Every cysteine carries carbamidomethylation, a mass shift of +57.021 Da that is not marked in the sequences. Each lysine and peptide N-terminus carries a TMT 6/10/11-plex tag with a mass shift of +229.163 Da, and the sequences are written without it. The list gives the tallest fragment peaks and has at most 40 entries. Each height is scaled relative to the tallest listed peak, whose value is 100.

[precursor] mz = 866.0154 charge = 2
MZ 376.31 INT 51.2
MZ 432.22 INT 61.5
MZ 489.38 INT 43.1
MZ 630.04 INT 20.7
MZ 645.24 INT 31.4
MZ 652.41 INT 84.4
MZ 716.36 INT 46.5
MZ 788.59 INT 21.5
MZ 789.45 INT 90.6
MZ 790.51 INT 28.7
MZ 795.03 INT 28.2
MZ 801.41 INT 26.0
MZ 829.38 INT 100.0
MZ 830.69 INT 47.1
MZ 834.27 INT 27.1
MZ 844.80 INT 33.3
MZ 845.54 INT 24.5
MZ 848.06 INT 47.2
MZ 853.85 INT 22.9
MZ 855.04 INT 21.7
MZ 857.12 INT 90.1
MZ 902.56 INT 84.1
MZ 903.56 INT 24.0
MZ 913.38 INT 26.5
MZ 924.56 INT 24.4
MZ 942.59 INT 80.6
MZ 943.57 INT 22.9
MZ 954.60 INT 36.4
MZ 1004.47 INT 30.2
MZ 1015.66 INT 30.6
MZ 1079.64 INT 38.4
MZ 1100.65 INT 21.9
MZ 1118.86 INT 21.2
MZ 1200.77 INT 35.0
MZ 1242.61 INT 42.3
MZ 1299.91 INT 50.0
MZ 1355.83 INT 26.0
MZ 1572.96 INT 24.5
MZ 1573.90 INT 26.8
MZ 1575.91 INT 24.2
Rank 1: SDVNAIIHYLK
Probability correct: 99%
Modified residues: only the fixed ones | Theoretical neutral mass: 1730.0133 Da | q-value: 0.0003 | Protein match: Antiviral innate immune response effector IFIT1 (IFIT1, P09914) | Neutral mass: 1730.016 Da | Order not shown by the fragments: S1-D2
Labelled peaks: b6 = 829.38 | y4 = 789.45 | parent-H2O²⁺ = 857.12 | y3 = 652.41 | y5 = 902.56 | b7 = 942.59 | b2 = 432.22 | y1 = 376.31 | y9 = 1299.91 | b5 = 716.36 | y2 = 489.38 | b9 = 1242.61 | b8 = 1079.64 | y8 = 1200.77 | b4 = 645.24 | y6 = 1015.66 | y4 13C = 790.51 | b10 = 1355.83 | a6 = 801.41 | b7-H2O = 924.56 | y5 13C = 903.56 | b7 13C = 943.57

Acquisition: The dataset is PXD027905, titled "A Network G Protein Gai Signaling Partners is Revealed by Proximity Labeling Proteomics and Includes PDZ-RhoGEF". Source species: Homo sapiens. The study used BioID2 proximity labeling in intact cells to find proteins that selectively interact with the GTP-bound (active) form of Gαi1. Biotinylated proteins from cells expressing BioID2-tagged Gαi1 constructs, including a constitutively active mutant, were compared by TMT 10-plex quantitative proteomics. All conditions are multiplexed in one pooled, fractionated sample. The peptides come from proteins digested with trypsin. The measurements used Orbitrap Fusion as the mass spectrometer and CID for fragmentation. The fragment scans are low resolution (about ±0.5 m/z).